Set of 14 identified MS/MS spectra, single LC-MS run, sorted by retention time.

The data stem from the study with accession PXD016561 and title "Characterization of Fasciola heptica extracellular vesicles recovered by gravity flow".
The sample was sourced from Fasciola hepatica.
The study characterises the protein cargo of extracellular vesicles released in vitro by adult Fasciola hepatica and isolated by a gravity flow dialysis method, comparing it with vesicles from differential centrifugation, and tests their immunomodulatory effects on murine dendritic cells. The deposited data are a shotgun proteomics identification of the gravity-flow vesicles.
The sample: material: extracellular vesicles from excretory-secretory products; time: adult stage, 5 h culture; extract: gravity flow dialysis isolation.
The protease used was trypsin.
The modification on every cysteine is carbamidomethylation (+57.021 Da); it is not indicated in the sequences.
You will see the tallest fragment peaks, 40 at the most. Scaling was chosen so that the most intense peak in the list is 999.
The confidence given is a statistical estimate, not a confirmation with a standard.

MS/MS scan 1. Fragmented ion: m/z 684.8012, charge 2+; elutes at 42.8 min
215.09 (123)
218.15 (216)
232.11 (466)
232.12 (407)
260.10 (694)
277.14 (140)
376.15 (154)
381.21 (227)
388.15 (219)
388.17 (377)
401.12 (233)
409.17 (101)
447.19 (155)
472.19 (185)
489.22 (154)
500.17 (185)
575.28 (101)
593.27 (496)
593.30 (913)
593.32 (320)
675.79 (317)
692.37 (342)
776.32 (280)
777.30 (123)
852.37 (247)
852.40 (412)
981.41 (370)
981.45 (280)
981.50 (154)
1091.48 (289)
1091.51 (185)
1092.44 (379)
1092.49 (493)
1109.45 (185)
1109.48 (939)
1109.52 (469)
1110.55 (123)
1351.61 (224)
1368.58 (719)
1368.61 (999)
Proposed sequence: CVQECVPDYAK, 0.99
Ion assignments: y2 = 218.15, b2 = 260.10, internal PDY = 376.15, y3 = 381.21, b3 = 388.17, internal PDYA = 447.19, internal CVPD = 472.19, y5-H2O = 575.28, y5 = 593.30, parent-H2O 2+ = 675.79, y6 = 692.37, b6 = 776.32, y7 = 852.40, y8 = 981.45, y9-H2O = 1091.48, y9-NH3 = 1092.49, y9 = 1109.48

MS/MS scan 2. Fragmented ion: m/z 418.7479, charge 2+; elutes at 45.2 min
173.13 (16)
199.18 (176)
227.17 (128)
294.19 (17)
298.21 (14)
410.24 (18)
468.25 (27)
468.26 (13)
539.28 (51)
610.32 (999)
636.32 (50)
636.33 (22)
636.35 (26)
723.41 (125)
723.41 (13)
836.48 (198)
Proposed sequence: IIAASSFK, 0.99
Ion assignments: a2 = 199.18, b2 = 227.17, y2 = 294.19, b3 = 298.21, parent-NH3 2+ = 410.24, y4 = 468.25, y5 = 539.28, y6 = 610.32, y7 = 723.41, parent = 836.48

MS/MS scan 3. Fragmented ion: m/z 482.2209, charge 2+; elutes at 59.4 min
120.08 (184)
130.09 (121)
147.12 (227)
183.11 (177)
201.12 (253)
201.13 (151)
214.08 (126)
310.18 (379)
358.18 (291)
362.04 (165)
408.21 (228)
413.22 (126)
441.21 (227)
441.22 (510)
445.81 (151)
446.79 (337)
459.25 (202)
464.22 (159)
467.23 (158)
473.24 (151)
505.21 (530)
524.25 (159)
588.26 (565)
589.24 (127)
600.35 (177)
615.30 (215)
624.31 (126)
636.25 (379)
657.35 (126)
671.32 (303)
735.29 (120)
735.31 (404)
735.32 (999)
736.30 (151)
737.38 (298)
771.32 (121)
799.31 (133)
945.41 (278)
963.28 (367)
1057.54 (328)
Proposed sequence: EVFM[Oxidation]MYK, 0.90; alternatively EVFMM[Oxidation]YK, 0.05
These differ only in where the modification sits.
Ion assignments under the best match: imm F = 120.08, y2 = 310.18, b3-H2O = 358.18, y3 = 441.22, b4-H2O = 505.21, y4-CH4SO = 524.25, y4 = 588.26, b5-H2O = 636.25, y5-CH4SO = 671.32, y5 = 735.32, b6-H2O = 799.31

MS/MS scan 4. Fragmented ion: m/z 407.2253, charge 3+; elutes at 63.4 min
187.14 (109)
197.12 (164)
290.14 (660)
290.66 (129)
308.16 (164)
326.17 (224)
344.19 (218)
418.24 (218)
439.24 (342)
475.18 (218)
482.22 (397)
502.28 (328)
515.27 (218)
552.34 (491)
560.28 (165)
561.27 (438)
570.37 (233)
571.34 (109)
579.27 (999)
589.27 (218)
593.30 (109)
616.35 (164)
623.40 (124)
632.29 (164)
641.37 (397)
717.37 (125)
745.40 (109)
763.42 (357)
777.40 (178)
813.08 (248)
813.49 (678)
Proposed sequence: EITILAPSTM[Oxidation]K, 0.90
Ion assignments: y5 2+ = 290.14, b3-H2O = 326.17, b3 = 344.19, y4 = 482.22, b5-H2O = 552.34, y5-H2O = 561.27, y5 = 579.27, y7-H2O = 745.40

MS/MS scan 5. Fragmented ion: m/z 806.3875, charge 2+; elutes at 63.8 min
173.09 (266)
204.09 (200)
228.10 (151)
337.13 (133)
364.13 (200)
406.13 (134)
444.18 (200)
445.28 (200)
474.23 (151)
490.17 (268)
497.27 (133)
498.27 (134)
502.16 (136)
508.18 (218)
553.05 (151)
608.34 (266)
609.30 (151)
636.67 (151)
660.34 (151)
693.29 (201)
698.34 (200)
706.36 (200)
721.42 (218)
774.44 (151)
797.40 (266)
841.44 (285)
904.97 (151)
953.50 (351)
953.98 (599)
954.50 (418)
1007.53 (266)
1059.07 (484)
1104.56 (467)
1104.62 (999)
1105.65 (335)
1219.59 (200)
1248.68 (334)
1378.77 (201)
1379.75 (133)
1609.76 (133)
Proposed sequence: SEM[Oxidation]GSPNTALYGQIK, 0.90
Ion assignments: b5-CH4SO = 444.18, y4 = 445.28, internal PNTAL = 497.27, y5 = 608.34, y13 2+ = 698.34, y6 = 721.42, parent-H2O 2+ = 797.40, y9 = 1007.53, y10 = 1104.62

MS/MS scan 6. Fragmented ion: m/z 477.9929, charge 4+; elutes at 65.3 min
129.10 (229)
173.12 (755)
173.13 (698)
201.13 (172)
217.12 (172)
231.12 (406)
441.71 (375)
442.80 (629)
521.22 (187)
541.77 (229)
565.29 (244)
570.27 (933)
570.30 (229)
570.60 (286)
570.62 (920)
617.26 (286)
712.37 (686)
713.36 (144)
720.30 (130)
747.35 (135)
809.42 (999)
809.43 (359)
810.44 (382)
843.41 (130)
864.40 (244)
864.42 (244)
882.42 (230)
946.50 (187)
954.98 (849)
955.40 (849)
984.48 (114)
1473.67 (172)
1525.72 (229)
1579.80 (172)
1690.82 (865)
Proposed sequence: SLEDDKFKHPFEFAAK, 0.90
Ion assignments: y1-H2O = 129.10, b9-H2O 2+ = 541.77, y5 = 565.29, y14 3+ = 570.27, y6 = 712.37, y7 = 809.42, y8 = 946.50, parent 2+ = 954.98, b12 = 1473.67, y13 = 1579.80, y14-H2O = 1690.82

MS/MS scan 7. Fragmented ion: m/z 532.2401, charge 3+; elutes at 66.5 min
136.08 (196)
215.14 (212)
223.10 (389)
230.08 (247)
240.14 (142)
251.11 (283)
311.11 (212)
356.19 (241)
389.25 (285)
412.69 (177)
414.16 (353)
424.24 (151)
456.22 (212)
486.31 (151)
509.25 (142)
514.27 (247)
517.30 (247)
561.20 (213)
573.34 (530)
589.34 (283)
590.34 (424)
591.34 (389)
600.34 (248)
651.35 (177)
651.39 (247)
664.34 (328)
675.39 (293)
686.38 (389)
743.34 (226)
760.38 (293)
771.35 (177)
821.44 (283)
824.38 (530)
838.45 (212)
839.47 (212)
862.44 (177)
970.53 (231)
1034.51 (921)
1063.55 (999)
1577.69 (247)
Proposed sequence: SYYM[Oxidation]PLCM[Oxidation]QTLR, 0.99
Ion assignments: imm Y = 136.08, b2 = 251.11, y3 = 389.25, y6 2+ = 412.69, b3 = 414.16, y8-NH3 2+ = 509.25, y4 = 517.30, b4 = 561.20, y5 = 664.34, a6 = 743.34, y6-CH4SO = 760.38, b6 = 771.35, y6 = 824.38, y8 = 1034.51

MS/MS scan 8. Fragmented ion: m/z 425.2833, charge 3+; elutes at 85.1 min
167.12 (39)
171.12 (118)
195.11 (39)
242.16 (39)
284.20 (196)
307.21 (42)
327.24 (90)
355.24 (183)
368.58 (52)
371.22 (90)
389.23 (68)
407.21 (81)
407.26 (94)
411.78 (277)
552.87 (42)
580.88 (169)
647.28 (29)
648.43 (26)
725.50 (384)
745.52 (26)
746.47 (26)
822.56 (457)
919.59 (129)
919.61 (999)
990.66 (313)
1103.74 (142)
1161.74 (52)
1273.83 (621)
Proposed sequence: LGLAPPPLVIKR, 0.99
Ion assignments: b2 = 171.12, internal PP = 195.11, b3 = 284.20, a4 = 327.24, b4 = 355.24, y10 3+ = 368.58, y7 2+ = 411.78, y11 2+ = 580.88, y6 = 725.50, y7 = 822.56, y8 = 919.61, y9 = 990.66, y10 = 1103.74

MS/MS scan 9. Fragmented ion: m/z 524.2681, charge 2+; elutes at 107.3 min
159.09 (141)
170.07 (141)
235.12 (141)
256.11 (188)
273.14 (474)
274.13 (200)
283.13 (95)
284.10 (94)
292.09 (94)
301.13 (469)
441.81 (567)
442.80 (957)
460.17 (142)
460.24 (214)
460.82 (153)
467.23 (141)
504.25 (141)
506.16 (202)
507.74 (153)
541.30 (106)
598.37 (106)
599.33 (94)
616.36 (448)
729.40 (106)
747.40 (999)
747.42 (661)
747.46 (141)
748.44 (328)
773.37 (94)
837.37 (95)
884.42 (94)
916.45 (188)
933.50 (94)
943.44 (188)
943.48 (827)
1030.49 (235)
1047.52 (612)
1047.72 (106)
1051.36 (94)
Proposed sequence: NWMQDIIK, 0.90
Ion assignments: imm W = 159.09, a2 = 273.14, b2-NH3 = 284.10, b2 = 301.13, y5-NH3 = 599.33, y5 = 616.36, y6-H2O = 729.40, y6 = 747.40, y7-NH3 = 916.45, y7 = 933.50

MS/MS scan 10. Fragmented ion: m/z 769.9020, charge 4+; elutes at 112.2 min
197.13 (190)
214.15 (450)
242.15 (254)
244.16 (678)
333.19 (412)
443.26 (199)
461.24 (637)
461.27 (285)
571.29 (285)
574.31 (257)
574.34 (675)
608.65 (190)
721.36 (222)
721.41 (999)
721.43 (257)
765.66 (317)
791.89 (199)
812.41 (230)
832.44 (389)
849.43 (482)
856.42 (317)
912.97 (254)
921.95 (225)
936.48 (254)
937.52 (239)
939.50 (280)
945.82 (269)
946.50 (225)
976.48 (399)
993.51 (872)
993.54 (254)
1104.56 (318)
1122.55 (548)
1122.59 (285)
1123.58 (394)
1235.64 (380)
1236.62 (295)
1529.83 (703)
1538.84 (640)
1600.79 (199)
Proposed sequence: QLPLDKNNTKETMQSLLEGSQFIQTGR, 0.90
Ion assignments: a2 = 214.15, b2 = 242.15, y3 = 333.19, y4 = 461.24, y5 = 574.34, y6 = 721.41, parent-NH3 4+ = 765.66, b14-H2O 2+ = 812.41, y7-NH3 = 832.44, b15-NH3 2+ = 856.42, b16-NH3 2+ = 912.97, y8 = 936.48, y25 3+ = 945.82, y9-NH3 = 976.48, y9 = 993.51, y10-H2O = 1104.56, y10 = 1122.55, y11 = 1235.64

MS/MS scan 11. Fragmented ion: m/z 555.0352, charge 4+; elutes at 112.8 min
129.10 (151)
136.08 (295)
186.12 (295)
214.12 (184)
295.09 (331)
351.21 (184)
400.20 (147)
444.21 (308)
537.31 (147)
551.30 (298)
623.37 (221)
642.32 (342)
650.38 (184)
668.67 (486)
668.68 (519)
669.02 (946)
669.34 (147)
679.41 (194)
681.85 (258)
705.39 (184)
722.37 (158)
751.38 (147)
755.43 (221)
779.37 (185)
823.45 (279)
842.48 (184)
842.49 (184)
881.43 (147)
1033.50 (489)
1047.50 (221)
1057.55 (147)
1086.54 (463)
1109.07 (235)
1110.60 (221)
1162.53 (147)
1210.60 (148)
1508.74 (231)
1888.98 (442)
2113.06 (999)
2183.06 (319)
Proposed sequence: NVDQRLEIYDEYKSLFGK, 0.90
Ion assignments: y1-H2O = 129.10, imm Y = 136.08, a2 = 186.12, b2 = 214.12, y16 3+ = 668.67, y6 = 679.41, y11 2+ = 681.85, y7 = 842.48, y9 = 1086.54, y15 = 1888.98

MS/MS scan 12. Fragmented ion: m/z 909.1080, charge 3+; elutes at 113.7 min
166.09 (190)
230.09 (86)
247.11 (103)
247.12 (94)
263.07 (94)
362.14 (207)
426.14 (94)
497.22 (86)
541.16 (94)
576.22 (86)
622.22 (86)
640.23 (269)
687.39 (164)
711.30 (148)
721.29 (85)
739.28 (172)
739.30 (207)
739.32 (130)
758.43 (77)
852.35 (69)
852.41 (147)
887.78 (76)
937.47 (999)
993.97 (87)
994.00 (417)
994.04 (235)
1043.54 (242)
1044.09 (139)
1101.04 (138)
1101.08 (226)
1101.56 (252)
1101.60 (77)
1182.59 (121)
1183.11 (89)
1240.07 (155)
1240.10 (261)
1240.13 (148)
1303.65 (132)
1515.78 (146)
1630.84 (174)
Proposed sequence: VM[Oxidation]DYDVIGADDVIGETTIDLENRR, 0.90
Ion assignments: b2 = 247.11, b3 = 362.14, internal M[Oxidation]DYD = 541.16, b5-H2O = 622.22, b5 = 640.23, y5 = 687.39, a6 = 711.30, b6-H2O = 721.29, b6 = 739.30, parent-CH4SO 3+ = 887.78, y17 2+ = 937.47, y18 2+ = 994.00, y19 2+ = 1043.54, y20 2+ = 1101.04, y21 2+ = 1182.59, y22 2+ = 1240.10, y11 = 1303.65, y14 = 1630.84

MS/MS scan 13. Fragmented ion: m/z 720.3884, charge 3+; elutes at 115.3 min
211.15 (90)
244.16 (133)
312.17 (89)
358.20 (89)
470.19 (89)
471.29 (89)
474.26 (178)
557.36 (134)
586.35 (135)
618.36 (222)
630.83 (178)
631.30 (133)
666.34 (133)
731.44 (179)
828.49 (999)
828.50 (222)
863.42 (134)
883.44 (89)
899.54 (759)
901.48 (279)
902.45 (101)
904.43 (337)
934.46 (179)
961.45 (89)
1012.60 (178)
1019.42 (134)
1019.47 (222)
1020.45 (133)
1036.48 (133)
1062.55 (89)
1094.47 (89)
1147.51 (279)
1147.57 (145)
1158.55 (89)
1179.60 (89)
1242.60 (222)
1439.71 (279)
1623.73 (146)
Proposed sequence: DAVFRDEADKIAPLLFNPK, 0.90
Ion assignments: y2 = 244.16, internal PLLF = 471.29, y5 = 618.36, b11 2+ = 630.83, b12 2+ = 666.34, y6 = 731.44, y7 = 828.50, y8 = 899.54, b16 2+ = 901.48, b8 = 904.43, y9 = 1012.60, b11-H2O = 1242.60

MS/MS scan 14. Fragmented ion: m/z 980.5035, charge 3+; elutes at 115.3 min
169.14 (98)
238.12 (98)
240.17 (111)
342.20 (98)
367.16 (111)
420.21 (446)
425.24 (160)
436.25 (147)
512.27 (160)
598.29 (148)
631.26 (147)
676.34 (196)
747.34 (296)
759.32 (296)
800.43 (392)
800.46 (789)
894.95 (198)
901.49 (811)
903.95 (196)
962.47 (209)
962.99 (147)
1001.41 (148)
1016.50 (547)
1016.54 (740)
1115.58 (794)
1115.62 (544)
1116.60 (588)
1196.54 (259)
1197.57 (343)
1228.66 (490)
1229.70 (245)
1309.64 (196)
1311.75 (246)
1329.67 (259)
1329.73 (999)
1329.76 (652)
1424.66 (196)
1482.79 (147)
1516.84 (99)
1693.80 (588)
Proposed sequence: LQCSM[Oxidation]LHNPVLDSVTIVDTPGILSGEK, 0.90
Ion assignments: y4 = 420.21, internal PVLD = 425.24, internal PVLDS = 512.27, b13-H2O 2+ = 747.34, y8 = 800.46, y9 = 901.49, b16-H2O 2+ = 903.95, b17 2+ = 962.47, y10 = 1016.54, y11 = 1115.58, b10 = 1196.54, y12 = 1228.66, b11 = 1309.64, y13 = 1329.73, b12 = 1424.66, b15-H2O = 1693.80